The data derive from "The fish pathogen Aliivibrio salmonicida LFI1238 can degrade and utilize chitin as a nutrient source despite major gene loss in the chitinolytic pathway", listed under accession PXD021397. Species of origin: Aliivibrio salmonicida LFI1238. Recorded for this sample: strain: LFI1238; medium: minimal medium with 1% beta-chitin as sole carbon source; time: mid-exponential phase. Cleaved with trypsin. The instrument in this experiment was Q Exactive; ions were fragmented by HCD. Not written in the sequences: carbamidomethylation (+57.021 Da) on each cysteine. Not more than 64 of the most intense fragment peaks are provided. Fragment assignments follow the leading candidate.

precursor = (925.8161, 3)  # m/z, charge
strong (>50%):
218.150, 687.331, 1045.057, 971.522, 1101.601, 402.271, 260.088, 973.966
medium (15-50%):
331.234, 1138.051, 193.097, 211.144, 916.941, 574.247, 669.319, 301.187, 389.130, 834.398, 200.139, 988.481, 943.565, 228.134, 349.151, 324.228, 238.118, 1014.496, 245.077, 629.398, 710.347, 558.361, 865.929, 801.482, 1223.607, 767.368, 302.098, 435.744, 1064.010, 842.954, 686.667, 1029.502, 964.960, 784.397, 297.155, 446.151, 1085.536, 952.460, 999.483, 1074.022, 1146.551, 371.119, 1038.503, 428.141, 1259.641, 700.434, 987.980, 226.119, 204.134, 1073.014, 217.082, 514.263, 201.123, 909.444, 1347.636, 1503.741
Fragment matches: 200.139 (y2-H2O), 201.123 (y2-NH3), 217.082 (int DE-CO), 218.150 (y2), 228.134 (int AGV), 245.077 (int DE), 260.088 (b3), 302.098 (int GDE), 331.234 (y3), 371.119 (b4-H2O), 389.130 (b4), 402.271 (y4), 428.141 (b5-H2O), 446.151 (b5), 558.361 (y6), 574.247 (b6), 629.398 (y7), 669.319 (b7-H2O), 687.331 (b7), 700.434 (y8), 767.368 (b15²⁺), 801.482 (y9), 834.398 (b8), 842.954 (y18²⁺), 916.941 (b18²⁺), 943.565 (y11), 952.460 (b19²⁺), 971.522 (y21²⁺), 987.980 (b20²⁺), 988.481 (b20²⁺ isotope), 1029.502 (b21-H2O²⁺), 1038.503 (b21²⁺), 1045.057 (y22²⁺), 1074.022 (b22²⁺), 1101.601 (y23²⁺), 1138.051 (b24²⁺)
Putative peptide: SGDEGKLFGSIGNRDIADAATAAGVAIAK
Conf.: high, 99%
Alternative assignments: none
Modified residues: none; Chemical formula: C118H195N35O42; Monoisotopic mass: 2774.4199 Da; Matched intensity: 65%; Cleavages seen: 18 of 28; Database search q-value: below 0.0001; Protein match: Large ribosomal subunit protein bL9 (rplI, B6EMP3); Location: 83-111; Protein's organism: Aliivibrio salmonicida